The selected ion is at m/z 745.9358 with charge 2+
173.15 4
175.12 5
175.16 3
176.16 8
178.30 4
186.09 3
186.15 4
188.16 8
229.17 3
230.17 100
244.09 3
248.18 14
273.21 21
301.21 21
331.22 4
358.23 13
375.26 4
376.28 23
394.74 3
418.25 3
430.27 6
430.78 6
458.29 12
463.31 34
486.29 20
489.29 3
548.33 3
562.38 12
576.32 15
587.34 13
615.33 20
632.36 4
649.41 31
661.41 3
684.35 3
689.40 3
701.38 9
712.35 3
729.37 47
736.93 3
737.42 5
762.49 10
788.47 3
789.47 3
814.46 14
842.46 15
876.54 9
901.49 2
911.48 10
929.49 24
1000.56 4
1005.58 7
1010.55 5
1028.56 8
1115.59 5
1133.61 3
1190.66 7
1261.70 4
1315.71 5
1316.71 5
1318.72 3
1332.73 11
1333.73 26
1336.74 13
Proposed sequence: [TMT6plex]-AGQENISVSK[TMT6plex]
Reliability: almost certain, 99%
Modifications: a TMT 6/10/11-plex tag on the N-terminus and a TMT 6/10/11-plex tag on K10; Elemental formula: C58[13C]8H113N15[15N]2O21; Monoisotopic mass: 1489.8506 Da; Error: +4.3 ppm; Share of listed intensity explained: 73%; Cleavages seen: 9 of 9; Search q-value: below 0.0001; Protein's organism: Mus musculus; Stretches of unproven order: none
Peak identities:
ion	m/z
intact tag	230.17
b5+	729.37
y2+	463.31
y4+	649.41
b7+	929.49
y1+	376.28
a1+	273.21
b1+	301.21
b3+	486.29
b4+	615.33
b6+	842.46
a6+	814.46
a4+	587.34
b2+	358.23
y3+	562.38
a3+	458.29
y5+	762.49
b7-H2O+	911.48
a5+	701.38
y6+	876.54
b8+	1028.56
y7+	1005.58
y9+	1190.66
p-NH3++	737.42
b8-H2O+	1010.55
b9+	1115.59
a8+	1000.56
p-H2O++	736.93
int GQ	186.09
int EN	244.09
b5-NH3+	712.35
a7+	901.49

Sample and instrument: The sample material stems from Mus musculus. The sample: material: spinal cord, Triton X-100 insoluble fraction; extract: 0.5% Triton X-100 insoluble fraction. The proteins underwent trypsin digestion. The instrument was Orbitrap Fusion Lumos.